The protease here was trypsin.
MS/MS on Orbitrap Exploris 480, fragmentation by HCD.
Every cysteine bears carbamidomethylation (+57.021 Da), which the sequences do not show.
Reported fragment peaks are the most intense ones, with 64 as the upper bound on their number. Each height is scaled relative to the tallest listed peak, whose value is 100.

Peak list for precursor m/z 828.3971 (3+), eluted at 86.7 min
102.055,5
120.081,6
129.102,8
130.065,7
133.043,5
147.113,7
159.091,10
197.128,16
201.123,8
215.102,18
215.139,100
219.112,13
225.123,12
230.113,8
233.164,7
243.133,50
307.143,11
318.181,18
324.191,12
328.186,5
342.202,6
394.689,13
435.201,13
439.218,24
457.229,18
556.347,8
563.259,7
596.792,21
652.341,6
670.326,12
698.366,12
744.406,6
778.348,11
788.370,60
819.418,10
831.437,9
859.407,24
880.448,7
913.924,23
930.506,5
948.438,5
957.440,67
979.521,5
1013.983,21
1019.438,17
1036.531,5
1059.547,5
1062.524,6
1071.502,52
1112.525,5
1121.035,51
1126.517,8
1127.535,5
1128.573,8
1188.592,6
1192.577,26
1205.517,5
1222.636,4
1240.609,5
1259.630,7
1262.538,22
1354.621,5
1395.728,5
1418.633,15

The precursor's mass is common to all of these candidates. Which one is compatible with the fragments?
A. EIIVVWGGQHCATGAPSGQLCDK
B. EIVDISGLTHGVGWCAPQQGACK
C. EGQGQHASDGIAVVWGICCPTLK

Option B: EIVDISGLTHGVGWCAPQQGACK.

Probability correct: 99%
Assignments:
mz,ion
102.055,a(1)
129.102,y(1)-H2O
133.043,imm. C(cam)
147.113,y(1)
159.091,imm. W
201.123,internal IS
215.102,internal VD
215.139,a(2)
225.123,b(2)-H2O
243.133,b(2)
307.143,y(2)
324.191,b(3)-H2O
328.186,internal IVD
342.202,b(3)
394.689,y(7)(2+)
435.201,y(4)
439.218,b(4)-H2O
457.229,b(4)
563.259,y(5)
778.348,y(14)(2+)
788.370,y(7)
859.407,y(8)
913.924,y(17)(2+)
948.438,y(18)-H2O(2+)
957.440,y(18)(2+)
1013.983,y(19)(2+)
1019.438,y(9)
1071.502,y(20)(2+)
1112.525,y(21)-NH3(2+)
1121.035,y(21)(2+)
1205.517,y(10)
1262.538,y(11)
1418.633,y(13)